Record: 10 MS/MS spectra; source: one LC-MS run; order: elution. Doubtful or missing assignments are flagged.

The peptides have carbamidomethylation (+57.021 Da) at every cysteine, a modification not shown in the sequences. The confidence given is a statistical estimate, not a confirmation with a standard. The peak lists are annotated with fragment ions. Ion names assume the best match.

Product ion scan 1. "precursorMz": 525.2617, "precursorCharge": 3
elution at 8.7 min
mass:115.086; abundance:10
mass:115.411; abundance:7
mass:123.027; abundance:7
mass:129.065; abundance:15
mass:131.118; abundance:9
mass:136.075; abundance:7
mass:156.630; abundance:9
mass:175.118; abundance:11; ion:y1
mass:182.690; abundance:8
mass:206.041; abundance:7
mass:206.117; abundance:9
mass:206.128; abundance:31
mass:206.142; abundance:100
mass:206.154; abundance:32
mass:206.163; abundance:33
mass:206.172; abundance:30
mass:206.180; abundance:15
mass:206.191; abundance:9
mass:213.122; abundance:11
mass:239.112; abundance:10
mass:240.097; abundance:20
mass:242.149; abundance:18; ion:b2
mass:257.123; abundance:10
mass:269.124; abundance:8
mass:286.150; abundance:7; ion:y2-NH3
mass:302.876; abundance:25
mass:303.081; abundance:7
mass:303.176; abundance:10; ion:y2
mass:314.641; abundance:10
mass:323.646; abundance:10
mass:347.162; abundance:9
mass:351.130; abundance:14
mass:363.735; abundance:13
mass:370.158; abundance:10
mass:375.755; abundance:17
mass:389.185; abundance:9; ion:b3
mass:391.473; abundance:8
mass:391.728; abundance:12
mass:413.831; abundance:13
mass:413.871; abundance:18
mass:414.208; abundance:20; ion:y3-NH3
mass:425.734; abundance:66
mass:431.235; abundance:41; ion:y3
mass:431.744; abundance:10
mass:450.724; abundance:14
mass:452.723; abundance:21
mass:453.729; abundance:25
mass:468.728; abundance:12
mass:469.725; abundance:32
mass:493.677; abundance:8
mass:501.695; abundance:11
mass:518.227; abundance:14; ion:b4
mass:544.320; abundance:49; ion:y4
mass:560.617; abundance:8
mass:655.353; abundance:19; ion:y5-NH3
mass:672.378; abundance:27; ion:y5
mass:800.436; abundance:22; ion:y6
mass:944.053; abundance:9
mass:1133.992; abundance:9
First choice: LQM(ox)EQQQQLQQR [0.99]
PTMs: oxidation on M3
Formula: C63H108N22O23S
Mass error: -2.9 ppm
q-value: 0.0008
Source protein: Mitochondrial import receptor subunit TOM22 homolog (Tomm22, Q9CPQ3)
Measured neutral mass: 1572.763 Da

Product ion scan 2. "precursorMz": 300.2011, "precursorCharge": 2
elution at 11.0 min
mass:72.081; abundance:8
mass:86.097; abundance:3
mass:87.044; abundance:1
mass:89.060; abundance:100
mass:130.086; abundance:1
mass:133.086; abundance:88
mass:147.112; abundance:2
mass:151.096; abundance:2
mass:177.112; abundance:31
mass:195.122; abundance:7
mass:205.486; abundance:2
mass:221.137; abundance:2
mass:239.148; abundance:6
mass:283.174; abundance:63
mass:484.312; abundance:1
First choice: no peptide assigned
Measured neutral mass: 598.388 Da

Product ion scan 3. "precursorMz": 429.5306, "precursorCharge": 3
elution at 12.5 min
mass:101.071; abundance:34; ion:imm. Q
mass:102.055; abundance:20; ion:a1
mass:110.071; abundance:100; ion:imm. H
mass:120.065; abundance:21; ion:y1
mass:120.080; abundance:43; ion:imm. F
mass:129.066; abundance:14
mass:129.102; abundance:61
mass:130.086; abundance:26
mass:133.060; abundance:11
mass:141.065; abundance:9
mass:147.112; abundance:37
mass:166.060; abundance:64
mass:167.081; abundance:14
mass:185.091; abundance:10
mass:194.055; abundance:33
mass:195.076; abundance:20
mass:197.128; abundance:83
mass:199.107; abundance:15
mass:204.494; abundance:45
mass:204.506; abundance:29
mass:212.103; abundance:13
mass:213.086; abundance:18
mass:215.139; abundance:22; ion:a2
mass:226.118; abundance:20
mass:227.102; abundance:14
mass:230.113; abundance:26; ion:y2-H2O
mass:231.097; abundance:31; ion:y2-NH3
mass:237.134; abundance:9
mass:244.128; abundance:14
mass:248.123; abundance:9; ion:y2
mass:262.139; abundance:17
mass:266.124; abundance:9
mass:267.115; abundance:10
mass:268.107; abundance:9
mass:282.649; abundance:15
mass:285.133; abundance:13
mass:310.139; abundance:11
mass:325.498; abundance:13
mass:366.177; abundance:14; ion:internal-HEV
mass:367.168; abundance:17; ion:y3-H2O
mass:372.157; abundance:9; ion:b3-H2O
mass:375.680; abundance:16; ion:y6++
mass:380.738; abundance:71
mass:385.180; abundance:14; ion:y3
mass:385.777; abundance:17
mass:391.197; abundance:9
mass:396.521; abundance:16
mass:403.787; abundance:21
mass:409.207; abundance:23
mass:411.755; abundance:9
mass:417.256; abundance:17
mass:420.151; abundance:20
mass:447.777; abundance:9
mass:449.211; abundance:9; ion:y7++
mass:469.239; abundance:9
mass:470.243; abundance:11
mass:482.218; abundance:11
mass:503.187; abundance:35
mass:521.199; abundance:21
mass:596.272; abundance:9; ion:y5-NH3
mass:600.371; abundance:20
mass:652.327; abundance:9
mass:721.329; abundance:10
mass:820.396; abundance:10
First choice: ELM(ox)FHEVHQT [0.98]
PTMs: oxidation on M3
Formula: C56H83N15O18S
Mass error: -4.8 ppm
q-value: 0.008
Source protein: Coenzyme Q-binding protein COQ10 homolog B, mitochondrial (Coq10a, E9Q3H6)
Measured neutral mass: 1285.570 Da

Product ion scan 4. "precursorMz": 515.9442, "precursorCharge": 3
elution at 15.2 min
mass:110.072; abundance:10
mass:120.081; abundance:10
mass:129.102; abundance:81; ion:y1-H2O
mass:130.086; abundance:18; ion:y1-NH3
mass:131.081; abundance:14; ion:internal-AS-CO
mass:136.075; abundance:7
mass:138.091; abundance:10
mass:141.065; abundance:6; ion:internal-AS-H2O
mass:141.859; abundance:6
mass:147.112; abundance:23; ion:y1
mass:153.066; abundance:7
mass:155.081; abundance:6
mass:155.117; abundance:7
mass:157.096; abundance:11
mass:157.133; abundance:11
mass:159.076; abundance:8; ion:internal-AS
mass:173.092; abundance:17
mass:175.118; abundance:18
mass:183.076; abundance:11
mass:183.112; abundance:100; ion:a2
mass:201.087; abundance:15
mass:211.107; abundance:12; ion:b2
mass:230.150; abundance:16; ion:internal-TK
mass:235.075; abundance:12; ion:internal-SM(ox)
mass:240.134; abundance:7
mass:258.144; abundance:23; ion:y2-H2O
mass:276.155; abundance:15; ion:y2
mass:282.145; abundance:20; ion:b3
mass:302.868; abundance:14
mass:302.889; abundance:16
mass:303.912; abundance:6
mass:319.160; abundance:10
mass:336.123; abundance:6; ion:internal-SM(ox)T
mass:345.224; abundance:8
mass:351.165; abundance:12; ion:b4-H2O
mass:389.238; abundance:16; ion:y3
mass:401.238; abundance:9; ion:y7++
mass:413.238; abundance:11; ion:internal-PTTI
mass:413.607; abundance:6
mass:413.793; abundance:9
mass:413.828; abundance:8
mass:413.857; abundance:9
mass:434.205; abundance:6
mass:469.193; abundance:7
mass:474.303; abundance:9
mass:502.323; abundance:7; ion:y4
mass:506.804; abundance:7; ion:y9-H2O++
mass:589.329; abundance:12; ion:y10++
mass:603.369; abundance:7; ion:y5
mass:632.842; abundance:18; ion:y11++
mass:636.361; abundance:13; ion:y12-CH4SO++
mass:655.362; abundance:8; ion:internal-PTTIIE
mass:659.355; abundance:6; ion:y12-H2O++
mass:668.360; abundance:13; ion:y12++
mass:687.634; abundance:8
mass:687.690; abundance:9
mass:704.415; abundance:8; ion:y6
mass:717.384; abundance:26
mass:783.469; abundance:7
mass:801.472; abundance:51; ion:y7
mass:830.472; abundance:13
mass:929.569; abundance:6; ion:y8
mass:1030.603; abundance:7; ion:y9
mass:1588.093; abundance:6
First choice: (pyro)-QVASM(ox)TKPTTIIEK [0.99]
PTMs: cyclisation to pyroglutamate on the N-terminus and oxidation on M5
Formula: C67H116N16O23S
Mass error: -0.8 ppm
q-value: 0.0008
Source protein: Fatty acid-binding protein, heart (Fabp3, P11404)
Measured neutral mass: 1544.811 Da

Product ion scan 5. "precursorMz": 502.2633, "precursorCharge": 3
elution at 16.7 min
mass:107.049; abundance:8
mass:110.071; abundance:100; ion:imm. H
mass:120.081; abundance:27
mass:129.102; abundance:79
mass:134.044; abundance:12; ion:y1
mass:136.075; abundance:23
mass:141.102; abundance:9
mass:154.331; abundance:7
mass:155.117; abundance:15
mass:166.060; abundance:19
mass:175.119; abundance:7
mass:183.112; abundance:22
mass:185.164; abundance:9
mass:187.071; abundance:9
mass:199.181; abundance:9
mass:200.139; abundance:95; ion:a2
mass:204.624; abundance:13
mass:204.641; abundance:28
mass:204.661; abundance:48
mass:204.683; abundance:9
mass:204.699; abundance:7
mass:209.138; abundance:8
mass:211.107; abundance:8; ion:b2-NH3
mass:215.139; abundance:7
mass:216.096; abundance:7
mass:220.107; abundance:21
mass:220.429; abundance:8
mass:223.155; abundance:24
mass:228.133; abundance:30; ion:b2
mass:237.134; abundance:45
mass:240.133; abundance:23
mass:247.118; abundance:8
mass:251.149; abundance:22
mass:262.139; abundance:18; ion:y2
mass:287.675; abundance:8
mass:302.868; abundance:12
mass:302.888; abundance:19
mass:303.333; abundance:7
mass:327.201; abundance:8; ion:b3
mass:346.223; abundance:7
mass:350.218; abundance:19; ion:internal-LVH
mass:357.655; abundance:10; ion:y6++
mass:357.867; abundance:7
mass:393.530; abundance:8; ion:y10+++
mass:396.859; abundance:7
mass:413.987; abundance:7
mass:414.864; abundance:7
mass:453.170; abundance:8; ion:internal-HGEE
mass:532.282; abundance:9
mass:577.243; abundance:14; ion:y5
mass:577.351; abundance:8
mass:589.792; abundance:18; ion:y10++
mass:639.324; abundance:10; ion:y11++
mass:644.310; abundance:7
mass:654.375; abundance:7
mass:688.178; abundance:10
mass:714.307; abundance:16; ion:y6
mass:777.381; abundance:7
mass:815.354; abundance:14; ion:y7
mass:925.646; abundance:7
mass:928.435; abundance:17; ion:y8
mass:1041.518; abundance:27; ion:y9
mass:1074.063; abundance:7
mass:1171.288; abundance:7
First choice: NLVHIITHGEEKD [0.99]
PTMs: none
Formula: C65H105N19O22
Mass error: -0.1 ppm
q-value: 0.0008
Source protein: Myosin regulatory light chain 2, ventricular/cardiac muscle isoform (Myl2, P51667)
Measured neutral mass: 1503.768 Da

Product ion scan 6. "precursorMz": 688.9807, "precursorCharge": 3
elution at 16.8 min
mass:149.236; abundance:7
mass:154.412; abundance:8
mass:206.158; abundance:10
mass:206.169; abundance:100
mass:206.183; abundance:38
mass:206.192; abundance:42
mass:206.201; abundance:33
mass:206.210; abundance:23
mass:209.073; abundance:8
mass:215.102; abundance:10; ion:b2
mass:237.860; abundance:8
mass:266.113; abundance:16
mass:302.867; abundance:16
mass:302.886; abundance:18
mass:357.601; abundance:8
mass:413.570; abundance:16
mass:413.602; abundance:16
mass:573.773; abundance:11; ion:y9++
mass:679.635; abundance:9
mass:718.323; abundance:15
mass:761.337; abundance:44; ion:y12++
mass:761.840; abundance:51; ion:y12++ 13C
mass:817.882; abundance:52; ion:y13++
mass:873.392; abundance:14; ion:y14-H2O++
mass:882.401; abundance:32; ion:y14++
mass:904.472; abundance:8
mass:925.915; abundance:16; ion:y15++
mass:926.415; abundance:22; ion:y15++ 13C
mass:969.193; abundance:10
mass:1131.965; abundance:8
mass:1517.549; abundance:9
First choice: (ac)-ATSELSCQVSEENQERR [0.90]
PTMs: acetylation on the N-terminus
Formula: C80H133N27O35S
Mass error: +1.2 ppm
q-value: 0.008
Measured neutral mass: 2063.920 Da

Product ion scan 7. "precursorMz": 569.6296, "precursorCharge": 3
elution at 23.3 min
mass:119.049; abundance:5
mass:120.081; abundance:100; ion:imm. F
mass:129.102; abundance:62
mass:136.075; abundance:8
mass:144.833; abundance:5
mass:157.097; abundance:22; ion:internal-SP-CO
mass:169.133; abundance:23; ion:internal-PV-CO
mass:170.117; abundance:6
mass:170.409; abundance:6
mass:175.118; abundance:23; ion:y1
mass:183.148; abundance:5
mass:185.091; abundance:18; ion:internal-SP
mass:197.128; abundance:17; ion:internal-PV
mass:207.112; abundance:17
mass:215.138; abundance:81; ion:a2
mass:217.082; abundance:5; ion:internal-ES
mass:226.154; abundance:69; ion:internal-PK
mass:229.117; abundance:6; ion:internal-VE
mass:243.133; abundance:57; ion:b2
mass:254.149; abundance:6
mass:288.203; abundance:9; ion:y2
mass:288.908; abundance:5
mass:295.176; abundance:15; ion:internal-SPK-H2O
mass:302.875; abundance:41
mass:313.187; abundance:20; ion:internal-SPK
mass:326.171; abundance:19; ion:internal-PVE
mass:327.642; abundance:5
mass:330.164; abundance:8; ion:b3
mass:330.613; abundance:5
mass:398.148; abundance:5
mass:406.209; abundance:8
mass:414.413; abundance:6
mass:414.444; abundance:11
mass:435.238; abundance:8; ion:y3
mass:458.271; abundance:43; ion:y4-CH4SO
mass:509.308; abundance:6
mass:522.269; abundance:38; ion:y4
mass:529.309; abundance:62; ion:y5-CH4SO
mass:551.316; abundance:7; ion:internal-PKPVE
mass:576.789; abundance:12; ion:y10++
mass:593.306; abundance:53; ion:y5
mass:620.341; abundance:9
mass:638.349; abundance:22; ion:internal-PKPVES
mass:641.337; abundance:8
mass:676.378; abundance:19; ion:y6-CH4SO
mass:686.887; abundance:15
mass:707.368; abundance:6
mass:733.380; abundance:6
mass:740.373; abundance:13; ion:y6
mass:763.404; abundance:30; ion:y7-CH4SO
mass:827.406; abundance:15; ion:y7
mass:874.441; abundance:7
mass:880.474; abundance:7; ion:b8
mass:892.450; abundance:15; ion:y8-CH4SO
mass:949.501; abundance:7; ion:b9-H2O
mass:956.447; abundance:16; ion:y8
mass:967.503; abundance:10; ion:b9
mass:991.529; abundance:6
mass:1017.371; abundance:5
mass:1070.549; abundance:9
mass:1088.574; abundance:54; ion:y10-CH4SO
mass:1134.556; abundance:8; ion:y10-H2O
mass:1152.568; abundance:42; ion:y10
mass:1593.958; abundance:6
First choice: LESPKPVESFASM(ox)LR [0.99]
PTMs: oxidation on M13
Formula: C75H123N19O24S
Mass error: -2.3 ppm
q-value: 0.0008
Source protein: Small ribosomal subunit protein bS1m (Mrps28, Q9CY16)
Measured neutral mass: 1705.867 Da

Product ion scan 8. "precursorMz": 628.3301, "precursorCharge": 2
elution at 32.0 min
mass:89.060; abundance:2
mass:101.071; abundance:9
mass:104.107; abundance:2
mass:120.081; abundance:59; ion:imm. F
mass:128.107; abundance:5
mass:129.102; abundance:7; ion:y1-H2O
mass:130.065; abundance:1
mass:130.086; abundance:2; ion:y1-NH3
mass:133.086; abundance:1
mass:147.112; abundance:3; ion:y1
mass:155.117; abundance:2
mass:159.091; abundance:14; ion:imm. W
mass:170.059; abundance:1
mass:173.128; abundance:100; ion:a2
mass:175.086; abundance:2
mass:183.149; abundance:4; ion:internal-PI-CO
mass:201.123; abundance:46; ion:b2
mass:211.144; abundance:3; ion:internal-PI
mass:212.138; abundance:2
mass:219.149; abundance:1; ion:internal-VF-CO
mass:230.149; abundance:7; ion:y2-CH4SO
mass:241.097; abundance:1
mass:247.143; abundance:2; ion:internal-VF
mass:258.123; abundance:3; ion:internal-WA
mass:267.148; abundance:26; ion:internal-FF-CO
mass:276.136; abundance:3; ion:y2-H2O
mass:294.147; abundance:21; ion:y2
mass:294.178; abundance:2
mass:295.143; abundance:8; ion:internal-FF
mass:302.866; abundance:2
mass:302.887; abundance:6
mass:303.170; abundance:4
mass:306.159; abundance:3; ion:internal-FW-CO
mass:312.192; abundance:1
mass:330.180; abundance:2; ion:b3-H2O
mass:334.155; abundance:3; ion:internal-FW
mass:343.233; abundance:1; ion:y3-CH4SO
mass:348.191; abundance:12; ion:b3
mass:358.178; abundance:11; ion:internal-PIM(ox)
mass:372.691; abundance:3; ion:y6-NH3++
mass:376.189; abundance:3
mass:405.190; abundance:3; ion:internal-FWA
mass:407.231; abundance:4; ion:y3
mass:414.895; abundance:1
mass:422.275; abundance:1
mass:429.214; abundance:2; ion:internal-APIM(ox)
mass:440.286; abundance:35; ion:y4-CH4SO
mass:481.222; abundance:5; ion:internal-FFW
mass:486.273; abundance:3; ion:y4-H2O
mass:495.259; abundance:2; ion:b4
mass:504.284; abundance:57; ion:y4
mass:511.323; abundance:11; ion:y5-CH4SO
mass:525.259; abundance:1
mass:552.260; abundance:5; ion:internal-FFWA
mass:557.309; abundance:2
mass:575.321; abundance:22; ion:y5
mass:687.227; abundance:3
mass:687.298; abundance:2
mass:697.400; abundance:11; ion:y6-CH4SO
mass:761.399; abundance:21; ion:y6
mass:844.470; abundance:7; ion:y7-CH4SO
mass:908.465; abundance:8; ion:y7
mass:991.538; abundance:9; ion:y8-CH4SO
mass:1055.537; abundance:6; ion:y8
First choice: TVFFWAPIM(ox)K [0.99]
PTMs: oxidation on M9
Formula: C63H90N12O13S
Mass error: -1.2 ppm
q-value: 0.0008
Source protein: Mitochondrial pyruvate carrier 2 (Mpc2, Q9D023)
Measured neutral mass: 1254.646 Da

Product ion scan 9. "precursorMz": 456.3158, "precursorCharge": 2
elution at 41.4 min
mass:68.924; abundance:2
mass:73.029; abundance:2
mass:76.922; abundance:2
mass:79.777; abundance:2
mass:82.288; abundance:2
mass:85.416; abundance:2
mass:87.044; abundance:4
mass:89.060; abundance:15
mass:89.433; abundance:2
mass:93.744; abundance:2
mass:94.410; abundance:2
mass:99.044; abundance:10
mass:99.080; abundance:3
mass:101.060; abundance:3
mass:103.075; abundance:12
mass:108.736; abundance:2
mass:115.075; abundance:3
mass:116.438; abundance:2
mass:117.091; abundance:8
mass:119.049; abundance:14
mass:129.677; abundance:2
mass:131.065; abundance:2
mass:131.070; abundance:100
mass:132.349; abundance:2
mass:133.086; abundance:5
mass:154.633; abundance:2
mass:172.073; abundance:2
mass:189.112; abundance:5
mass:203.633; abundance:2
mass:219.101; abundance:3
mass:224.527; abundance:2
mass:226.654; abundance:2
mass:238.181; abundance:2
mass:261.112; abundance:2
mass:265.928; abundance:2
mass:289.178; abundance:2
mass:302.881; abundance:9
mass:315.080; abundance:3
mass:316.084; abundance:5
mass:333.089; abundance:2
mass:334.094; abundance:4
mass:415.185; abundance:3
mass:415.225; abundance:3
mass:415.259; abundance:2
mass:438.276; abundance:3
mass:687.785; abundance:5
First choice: none found
Measured neutral mass: 910.617 Da

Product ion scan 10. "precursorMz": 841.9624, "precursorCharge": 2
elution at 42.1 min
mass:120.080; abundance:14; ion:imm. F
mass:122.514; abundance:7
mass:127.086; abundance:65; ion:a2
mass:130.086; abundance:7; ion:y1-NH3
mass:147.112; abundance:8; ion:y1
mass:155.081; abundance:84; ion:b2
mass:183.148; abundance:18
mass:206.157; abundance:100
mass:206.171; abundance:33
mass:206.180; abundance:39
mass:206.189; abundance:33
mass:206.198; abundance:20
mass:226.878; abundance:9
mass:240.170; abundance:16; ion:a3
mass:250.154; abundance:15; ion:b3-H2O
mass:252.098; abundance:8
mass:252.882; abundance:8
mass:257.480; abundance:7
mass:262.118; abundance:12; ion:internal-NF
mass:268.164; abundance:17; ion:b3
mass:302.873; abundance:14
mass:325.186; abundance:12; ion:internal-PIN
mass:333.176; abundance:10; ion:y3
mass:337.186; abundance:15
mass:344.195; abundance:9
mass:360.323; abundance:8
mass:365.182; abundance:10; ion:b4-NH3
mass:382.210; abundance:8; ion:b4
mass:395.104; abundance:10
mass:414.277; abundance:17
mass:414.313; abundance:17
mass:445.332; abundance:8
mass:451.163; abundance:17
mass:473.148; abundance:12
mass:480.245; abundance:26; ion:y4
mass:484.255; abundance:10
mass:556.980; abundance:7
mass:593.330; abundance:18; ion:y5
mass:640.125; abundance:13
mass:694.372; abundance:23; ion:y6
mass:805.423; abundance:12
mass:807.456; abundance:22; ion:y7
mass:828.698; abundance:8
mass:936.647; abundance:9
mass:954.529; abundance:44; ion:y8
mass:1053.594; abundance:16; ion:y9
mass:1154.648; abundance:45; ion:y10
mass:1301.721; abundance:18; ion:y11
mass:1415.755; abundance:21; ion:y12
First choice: GPINFTVFLTLFGEK [0.99]
PTMs: none
Formula: C82H123N17O21
Mass error: +1.4 ppm
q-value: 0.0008
Source protein: Myosin regulatory light chain 2, atrial isoform (Myl7, Q9QVP4)
Measured neutral mass: 1681.910 Da

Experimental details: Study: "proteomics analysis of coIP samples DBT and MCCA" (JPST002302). Origin (species): Mus musculus. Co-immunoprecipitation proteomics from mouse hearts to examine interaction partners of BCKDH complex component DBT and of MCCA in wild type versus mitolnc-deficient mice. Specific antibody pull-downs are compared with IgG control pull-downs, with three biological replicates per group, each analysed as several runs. Heart lysates in RIPA buffer immunoprecipitated with anti-DBT, anti-MCCA or IgG on protein G beads; tryptic peptides analysed label-free by nanoLC C18 on Q Exactive HF, positive ESI, data-dependent acquisition. Recorded for this sample: treatment: anti-MCCA antibody pull-down. The proteins were cleaved with trypsin. The fragmentation method was HCD.